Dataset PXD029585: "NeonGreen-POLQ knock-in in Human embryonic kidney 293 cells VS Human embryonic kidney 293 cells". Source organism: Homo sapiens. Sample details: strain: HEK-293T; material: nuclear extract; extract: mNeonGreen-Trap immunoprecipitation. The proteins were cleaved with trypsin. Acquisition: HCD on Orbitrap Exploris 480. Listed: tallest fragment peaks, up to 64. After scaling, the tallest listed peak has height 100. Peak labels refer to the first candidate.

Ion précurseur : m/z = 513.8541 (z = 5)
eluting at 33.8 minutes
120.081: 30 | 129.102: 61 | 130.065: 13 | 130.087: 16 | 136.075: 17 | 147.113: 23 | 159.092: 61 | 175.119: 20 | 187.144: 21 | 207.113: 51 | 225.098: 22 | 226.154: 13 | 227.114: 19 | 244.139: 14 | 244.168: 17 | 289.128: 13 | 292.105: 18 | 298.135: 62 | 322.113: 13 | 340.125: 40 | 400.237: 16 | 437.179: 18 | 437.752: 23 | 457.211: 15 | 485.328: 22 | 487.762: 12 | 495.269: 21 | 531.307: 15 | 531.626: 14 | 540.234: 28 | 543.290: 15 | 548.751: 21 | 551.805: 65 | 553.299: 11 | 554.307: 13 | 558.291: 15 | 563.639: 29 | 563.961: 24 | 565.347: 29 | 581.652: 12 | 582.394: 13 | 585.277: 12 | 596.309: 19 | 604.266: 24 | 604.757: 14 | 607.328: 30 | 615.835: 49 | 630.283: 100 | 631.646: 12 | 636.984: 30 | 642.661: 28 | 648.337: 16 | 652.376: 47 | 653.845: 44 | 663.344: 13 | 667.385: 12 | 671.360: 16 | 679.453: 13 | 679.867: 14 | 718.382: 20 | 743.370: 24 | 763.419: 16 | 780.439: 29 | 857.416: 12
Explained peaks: 147.113 [y1 +K] | 437.752 [y7++] | 495.269 [y8++ +D] | 551.805 [y9++ +L] | 615.835 [y10++ +Q] | 679.867 [y11++ +Q] | 648.337 [y16+++] | 225.098 [b2 +HS] | 340.125 [b3 +D] | 437.179 [b4 +P] | 540.234 [b9++] | 604.266 [b10++ +Q] | 129.102 [y1-H2O] | 130.087 [y1-NH3] | 543.290 [y9-NH3++] | 607.328 [y10-NH3++] | 671.360 [y11-NH3++] | 322.113 [b3-H2O] | 457.211 [int(GRQD)] | 120.081 [immonium F] | 159.092 [immonium W]
Possible sequences:
#1 HSDPWGRQDQQQLDRPFNRGK | 0.99
Modified residues: none
Molecular formula: C109H165N39O34
Error: -1.6 ppm
Explained intensity: 38%
Cleavages seen: 11 of 20
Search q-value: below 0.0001
Organism: Homo sapiens
Neutral mass: 2564.234 Da
Residues the ladder does not order: H1-S2, G6-D9, R15-G20
Probable second peptide in the scan: SRPSSDLNNSTLQSPAHLK, charge 4, m/z 513.77; its peaks: 244.139 [b2] | 565.347 [y5] | 630.283 [b6] | 652.376 [y6] | 743.370 [b7] | 780.439 [y7] | 857.416 [b8]